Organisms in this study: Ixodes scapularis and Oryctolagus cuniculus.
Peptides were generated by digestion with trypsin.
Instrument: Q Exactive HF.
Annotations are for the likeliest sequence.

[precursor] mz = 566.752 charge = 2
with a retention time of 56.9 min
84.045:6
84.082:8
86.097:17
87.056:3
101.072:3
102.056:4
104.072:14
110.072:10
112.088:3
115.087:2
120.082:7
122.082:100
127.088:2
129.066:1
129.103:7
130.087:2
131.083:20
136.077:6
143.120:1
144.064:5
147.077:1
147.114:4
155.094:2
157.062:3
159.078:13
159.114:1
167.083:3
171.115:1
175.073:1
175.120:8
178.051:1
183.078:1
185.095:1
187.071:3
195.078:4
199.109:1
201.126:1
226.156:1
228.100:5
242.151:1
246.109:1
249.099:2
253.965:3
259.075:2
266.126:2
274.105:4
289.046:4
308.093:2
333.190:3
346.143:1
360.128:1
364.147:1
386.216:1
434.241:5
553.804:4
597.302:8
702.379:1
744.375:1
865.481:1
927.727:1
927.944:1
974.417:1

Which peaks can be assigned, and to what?
175.120 -> y1 +R, 333.190 -> y3 +GT, 434.241 -> y4 +T, 597.302 -> y5 +Y, 744.375 -> y6 +F, 974.417 -> y8 +DD, 159.078 -> b2 +SA, 274.105 -> b3 +D, 131.083 -> a2, 246.109 -> a3, 112.088 -> imm. R-NH3, 120.082 -> imm. F, 136.077 -> imm. Y

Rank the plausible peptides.
SADDFYTGTR
Confidence: near certain, 99%
Not ruled out: -

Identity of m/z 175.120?
The identity of the m/z 175.120 peak is y1: the last residue (R), charge 1+.

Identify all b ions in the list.
b2 and b3.

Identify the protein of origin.
dihydropyrimidinase (IscW_ISCW010603, B7Q581, Ixodes scapularis), residues 306 to 315 (shared; other genes: 2).

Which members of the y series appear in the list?
y1, y3, y4, y5, y6 and y8.